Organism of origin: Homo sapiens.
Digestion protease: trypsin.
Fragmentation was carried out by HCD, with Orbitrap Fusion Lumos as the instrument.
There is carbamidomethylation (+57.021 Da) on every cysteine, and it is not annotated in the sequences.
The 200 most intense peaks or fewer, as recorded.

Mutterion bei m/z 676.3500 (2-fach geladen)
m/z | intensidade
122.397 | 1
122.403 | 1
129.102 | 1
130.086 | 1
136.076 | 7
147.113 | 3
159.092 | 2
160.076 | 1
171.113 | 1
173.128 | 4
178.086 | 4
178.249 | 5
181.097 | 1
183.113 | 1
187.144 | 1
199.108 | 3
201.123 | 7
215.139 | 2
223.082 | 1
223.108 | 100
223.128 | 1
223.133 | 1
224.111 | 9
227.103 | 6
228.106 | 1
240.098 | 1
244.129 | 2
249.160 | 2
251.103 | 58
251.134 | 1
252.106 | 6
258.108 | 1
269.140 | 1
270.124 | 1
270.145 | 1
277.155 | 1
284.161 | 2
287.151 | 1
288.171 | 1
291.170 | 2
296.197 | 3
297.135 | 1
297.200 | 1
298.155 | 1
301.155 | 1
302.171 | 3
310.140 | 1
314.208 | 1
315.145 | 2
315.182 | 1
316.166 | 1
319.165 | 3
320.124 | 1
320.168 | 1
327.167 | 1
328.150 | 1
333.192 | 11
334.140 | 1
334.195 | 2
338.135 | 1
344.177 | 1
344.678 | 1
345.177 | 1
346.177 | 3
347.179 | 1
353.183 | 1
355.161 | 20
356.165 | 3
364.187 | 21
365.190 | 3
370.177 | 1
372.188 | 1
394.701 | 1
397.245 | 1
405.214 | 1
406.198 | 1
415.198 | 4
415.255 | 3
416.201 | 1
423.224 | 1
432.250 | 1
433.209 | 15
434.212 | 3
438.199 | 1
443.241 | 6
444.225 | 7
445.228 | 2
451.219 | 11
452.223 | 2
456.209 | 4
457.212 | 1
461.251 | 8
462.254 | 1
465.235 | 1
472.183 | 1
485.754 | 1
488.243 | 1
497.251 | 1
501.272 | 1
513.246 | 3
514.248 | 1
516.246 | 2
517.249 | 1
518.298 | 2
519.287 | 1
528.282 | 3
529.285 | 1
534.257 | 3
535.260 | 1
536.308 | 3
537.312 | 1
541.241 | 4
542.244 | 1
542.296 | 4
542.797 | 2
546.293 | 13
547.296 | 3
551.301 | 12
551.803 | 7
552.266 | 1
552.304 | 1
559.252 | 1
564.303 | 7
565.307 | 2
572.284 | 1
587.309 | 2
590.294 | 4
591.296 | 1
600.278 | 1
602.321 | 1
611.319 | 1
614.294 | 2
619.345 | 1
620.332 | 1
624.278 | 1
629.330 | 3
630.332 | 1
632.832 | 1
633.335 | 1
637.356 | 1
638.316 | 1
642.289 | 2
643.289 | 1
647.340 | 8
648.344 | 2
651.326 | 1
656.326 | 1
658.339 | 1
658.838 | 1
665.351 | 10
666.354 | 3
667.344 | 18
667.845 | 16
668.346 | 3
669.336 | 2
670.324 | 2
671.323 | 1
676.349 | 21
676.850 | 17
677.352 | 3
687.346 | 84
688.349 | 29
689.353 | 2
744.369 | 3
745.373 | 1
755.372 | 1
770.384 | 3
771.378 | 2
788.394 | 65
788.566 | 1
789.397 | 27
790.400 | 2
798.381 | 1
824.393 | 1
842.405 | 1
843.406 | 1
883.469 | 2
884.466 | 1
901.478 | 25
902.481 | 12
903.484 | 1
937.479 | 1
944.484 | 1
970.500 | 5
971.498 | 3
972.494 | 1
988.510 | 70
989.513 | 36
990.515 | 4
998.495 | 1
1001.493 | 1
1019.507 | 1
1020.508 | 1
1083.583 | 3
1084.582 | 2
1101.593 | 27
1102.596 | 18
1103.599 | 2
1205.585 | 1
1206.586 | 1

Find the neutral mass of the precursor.
1350.685 Da, i.e. (m/z − 1.00728) × 2.

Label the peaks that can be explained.
129.102 → y1-H2O
130.086 → y1-NH3
136.076 → imm(Y)
147.113 → y1
159.092 → imm(W)
171.113 → internal TP-CO
173.128 → internal LS-CO
181.097 → internal TP-H2O
183.113 → internal LS-H2O
187.144 → internal LT-CO
199.108 → internal TP
201.123 → internal LS
215.139 → internal LT
223.108 → a2
224.111 → a2 13C
227.103 → internal PE
228.106 → internal PE 13C
240.098 → internal EQ-H2O
249.160 → internal YL-CO
251.103 → b2
252.106 → b2 13C
258.108 → internal EQ
277.155 → internal YL
284.161 → internal SLT-H2O
287.151 → internal QW-CO
296.197 → internal LSL-H2O
297.200 → internal LSL-H2O 13C
302.171 → internal SLT
310.140 → internal TPE-H2O
314.208 → internal LSL
315.145 → internal QW
315.182 → y2-H2O
316.166 → y2-NH3
328.150 → internal TPE
333.192 → y2
334.195 → y2 13C
344.177 → y5++
344.678 → y5++ 13C
346.177 → b3-H2O
347.179 → b3-H2O 13C
355.161 → internal PEQ
356.165 → internal PEQ 13C
364.187 → b3
365.190 → b3 13C
394.701 → y6++
415.255 → internal LSLT
423.224 → a4
433.209 → b4-H2O
434.212 → b4-H2O 13C
443.241 → y3-H2O
444.225 → y3-NH3
445.228 → y3-NH3 13C
451.219 → b4
452.223 → b4 13C
456.209 → internal TPEQ
457.212 → internal TPEQ 13C
461.251 → y3
462.254 → y3 13C
485.754 → y8-H2O++
536.308 → a5
537.312 → a5 13C
541.241 → internal PEQW
542.244 → internal PEQW 13C
542.296 → y9-H2O++
542.797 → y9-H2O++ 13C
546.293 → b5-H2O
547.296 → b5-H2O 13C
551.301 → y9++
551.803 → y9++ 13C
552.304 → y9++ 13C2
564.303 → b5
565.307 → b5 13C
572.284 → y4-H2O
590.294 → y4
591.296 → y4 13C
632.832 → y10++
633.335 → y10++ 13C
637.356 → a6
647.340 → b6-H2O
648.344 → b6-H2O 13C
665.351 → b6
666.354 → b6 13C
667.344 → p-H2O++
667.845 → p-H2O++ 13C
668.346 → p-H2O++ 13C2
669.336 → y5-H2O
670.324 → y5-NH3
671.323 → y5-NH3 13C
676.349 → p++
676.850 → p++ 13C
677.352 → p++ 13C2
687.346 → y5
688.349 → y5 13C
689.353 → y5 13C2
770.384 → y6-H2O
788.394 → y6
789.397 → y6 13C
790.400 → y6 13C2
883.469 → y7-H2O
884.466 → y7-H2O 13C
901.478 → y7
902.481 → y7 13C
903.484 → y7 13C2
970.500 → y8-H2O
971.498 → y8-H2O 13C
972.494 → y8-H2O 13C2
988.510 → y8
989.513 → y8 13C
990.515 → y8 13C2
1001.493 → b9-H2O
1019.507 → b9
1020.508 → b9 13C
1083.583 → y9-H2O
1084.582 → y9-H2O 13C
1101.593 → y9
1102.596 → y9 13C
1103.599 → y9 13C2
1205.585 → b10
1206.586 → b10 13C

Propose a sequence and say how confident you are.
SYLSLTPEQWK, secure

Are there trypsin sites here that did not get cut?
Zero missed sites.

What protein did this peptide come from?
Immunoglobulin lambda-1 light chain (P0DOX8), residues 180 to 190; number of other genes with the same peptide: 6.

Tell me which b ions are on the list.
b2, b3, b4, b5, b6, b9 and b10.